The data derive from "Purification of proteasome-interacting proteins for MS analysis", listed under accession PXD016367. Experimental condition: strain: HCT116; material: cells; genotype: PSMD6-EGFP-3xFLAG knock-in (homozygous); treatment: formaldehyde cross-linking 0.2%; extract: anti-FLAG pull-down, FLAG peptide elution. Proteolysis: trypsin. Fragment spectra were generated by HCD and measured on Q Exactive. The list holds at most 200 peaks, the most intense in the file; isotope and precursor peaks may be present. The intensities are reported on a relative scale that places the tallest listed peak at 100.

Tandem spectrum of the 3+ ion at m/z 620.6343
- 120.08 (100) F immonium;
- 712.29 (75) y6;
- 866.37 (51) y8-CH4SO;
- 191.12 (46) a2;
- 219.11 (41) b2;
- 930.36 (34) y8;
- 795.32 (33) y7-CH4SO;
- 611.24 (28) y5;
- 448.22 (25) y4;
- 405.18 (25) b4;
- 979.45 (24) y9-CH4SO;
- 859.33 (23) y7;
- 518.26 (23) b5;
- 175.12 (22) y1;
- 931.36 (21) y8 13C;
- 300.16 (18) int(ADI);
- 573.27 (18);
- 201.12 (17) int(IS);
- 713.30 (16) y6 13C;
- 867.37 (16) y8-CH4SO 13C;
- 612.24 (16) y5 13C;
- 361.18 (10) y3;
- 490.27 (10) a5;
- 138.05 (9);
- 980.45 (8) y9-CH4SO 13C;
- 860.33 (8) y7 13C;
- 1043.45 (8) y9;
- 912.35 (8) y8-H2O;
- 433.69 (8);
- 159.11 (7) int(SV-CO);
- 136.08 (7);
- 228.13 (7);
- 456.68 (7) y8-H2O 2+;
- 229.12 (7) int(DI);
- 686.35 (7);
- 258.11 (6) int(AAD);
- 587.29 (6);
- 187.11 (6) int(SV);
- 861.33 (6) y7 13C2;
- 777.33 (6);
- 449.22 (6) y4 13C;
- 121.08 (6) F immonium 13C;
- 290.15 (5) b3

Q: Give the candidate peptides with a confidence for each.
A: FAADIISVLAM[Oxidation]TM[Dioxidation]SGER
Confidence: 0.90

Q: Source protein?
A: 26S proteasome non-ATPase regulatory subunit 2 (PSMD2, Q13200), residues 121 to 137.

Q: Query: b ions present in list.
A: b2, b3, b4 and b5.

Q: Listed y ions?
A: y1, y3, y4, y5, y6, y7, y8 and y9.